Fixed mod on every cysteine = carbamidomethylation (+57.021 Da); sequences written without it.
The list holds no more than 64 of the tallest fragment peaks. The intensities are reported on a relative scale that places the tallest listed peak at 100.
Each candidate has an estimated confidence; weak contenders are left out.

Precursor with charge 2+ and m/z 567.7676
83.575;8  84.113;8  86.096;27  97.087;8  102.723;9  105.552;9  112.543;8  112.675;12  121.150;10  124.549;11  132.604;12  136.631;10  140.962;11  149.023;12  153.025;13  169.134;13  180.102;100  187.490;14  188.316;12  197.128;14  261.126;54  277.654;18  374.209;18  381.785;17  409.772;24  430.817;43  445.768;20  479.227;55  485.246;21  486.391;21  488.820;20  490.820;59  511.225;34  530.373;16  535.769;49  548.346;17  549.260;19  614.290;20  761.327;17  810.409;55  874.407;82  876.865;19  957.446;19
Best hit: IM(ox)LM(ox)ESHNK - firm, 99%
Mods: oxidation on M2 and oxidation on M4
Formula: C46H79N13O16S2
Precursor error: -0.2 ppm
Backbone bonds with an ion: 5 of 8
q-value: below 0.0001
Precursor neutral mass: 1133.521 Da
Order not shown by the fragments: S6-K9
Ion assignments: 874.407 (y7), 810.409 (y7-CH4SO), 479.227 (y8-CH4SO++), 261.126 (b2), 535.769 (p-CH4SO++), 511.225 (y8++), 86.096 (imm. L/I), 485.246 (y4), 614.290 (y5), 957.446 (y8-CH4SO), 374.209 (b3), 761.327 (y6), 197.128 (b2-CH4SO)

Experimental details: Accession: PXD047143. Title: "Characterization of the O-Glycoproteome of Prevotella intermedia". Taxon: Prevotella intermedia ATCC 25611 = DSM 20706. Experimental condition: strain: ATCC 25611. The protease here was trypsin. The peptides were measured on Orbitrap Fusion Lumos.